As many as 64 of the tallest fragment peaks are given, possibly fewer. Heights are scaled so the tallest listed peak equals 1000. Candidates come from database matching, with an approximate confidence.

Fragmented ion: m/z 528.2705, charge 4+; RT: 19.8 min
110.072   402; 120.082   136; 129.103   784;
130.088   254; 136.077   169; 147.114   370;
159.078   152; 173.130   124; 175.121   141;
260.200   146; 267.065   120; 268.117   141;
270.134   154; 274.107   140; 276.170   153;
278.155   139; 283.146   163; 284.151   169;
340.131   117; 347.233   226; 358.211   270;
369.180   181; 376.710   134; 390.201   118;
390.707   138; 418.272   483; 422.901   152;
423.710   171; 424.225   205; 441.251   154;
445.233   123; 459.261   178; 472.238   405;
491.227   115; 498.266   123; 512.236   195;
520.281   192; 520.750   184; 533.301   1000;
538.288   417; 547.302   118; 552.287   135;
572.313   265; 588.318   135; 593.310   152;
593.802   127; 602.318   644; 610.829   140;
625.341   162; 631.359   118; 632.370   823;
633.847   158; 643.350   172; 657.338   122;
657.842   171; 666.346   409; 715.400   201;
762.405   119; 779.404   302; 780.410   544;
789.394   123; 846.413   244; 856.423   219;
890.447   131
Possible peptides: {"KASATPSHPPTQQM[+15.9949]VDASIK": "confident, 99%"}
Calculated mass: 2109.0525 Da; Backbone bonds with an ion: 13 of 19; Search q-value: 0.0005; Precursor neutral mass: 2109.053 Da; Order taken from the database: K1-A4, P6-S7, P9-T11
Annotated peaks: {"y5": 533.301, "y6": 632.370, "y1-H2O": 129.103, "b12(2+)": 602.318, "b8": 780.410, "y4": 418.272, "b11(2+)": 538.288, "b13(2+)": 666.346, "imm. H": 110.072, "y1": 147.114, "y7": 779.404, "b4": 358.211, "y1-NH3": 130.088, "y3": 347.233, "int PPTQ": 424.225, "b5": 459.261, "b7": 643.350, "b13-NH3(2+)": 657.842, "b7-H2O": 625.341, "b5-H2O": 441.251, "b12-H2O(2+)": 593.310, "int AS": 159.078, "y2": 260.200, "int DAS": 274.107, "b8(2+)": 390.707, "int PPTQQ": 552.287, "y8-NH3": 890.447, "b12-NH3(2+)": 593.802, "b15(2+)": 789.394, "y8-H2O(2+)": 445.233, "b13-H2O(2+)": 657.338, "b8-H2O": 762.405, "y7(2+)": 390.201}

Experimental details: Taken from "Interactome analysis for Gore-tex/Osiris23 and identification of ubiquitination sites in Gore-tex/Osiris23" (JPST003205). Sample organism: Drosophila melanogaster. Sample details: strain: Schneider 2 (S2) cells; material: cultured cells; medium: Sf-900II serum-free medium. Digestion was done with trypsin.